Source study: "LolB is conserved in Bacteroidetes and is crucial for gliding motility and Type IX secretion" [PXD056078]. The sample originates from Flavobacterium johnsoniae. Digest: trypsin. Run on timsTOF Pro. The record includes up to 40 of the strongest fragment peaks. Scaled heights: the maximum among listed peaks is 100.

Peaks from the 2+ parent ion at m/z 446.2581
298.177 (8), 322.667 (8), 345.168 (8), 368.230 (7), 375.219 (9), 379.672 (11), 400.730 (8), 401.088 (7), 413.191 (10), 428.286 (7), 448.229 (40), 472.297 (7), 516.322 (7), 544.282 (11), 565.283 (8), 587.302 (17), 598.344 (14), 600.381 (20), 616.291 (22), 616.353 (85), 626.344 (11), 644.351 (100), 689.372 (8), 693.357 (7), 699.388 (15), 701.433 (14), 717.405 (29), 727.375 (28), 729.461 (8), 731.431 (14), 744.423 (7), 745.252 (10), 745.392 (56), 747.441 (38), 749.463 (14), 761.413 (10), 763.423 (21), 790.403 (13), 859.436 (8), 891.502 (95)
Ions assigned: 600.381 [y5]; 747.441 [y6]; 448.229 [b4]; 644.351 [b6]; 745.392 [b7]; 626.344 [b6-H2O]; 616.353 [a6]; 717.405 [a7]; 891.502 [precursor]; 298.177 [int(PVT)]
Best candidate: GSFRPVTK - confident
Mods: none | Molecular formula: C40H66N12O11 | Error: +4.8 ppm | Explained intensity: 59% | Bonds covered: 5 of 7 | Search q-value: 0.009 | Protein: Nicotinate-nucleotide adenylyltransferase (SAMN05444388_105187, A0A1M5P0B1) | Position in protein: 261-268 | Species: Flavobacterium johnsoniae